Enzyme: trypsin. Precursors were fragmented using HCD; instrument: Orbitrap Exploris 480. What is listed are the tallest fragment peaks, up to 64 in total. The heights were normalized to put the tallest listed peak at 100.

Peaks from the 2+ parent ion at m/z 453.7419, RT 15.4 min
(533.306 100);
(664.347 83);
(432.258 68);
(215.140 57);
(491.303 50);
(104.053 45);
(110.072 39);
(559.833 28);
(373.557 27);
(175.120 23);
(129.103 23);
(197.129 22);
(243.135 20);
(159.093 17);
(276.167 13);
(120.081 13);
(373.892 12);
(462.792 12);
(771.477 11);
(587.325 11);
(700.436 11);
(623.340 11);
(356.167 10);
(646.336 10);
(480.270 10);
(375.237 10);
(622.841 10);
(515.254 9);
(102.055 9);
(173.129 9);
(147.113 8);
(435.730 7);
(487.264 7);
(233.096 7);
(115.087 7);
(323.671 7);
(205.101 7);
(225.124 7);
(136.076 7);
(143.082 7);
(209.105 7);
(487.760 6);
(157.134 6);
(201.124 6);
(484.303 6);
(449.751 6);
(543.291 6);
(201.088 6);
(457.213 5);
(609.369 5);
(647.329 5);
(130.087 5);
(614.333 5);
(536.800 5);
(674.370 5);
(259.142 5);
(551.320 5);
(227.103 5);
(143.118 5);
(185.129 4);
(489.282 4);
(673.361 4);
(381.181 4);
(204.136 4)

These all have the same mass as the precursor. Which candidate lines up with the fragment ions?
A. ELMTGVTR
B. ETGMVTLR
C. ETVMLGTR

The peptide is ELMTGVTR (A).

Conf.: 99%
Fragment annotation: a1 at 102.06; imm(M) at 104.05; internal VT-CO at 173.13; y1 at 175.12; internal VT at 201.12; internal MT-CO at 205.10; a2 at 215.14; b2-H2O at 225.12; internal MT at 233.10; b2 at 243.14; y2-NH3 at 259.14; y2 at 276.17; y6-H2O++ at 323.67; b3-H2O at 356.17; y3 at 375.24; y4 at 432.26; b4-H2O at 457.21; y5 at 533.31; y6-H2O at 646.34; y6 at 664.35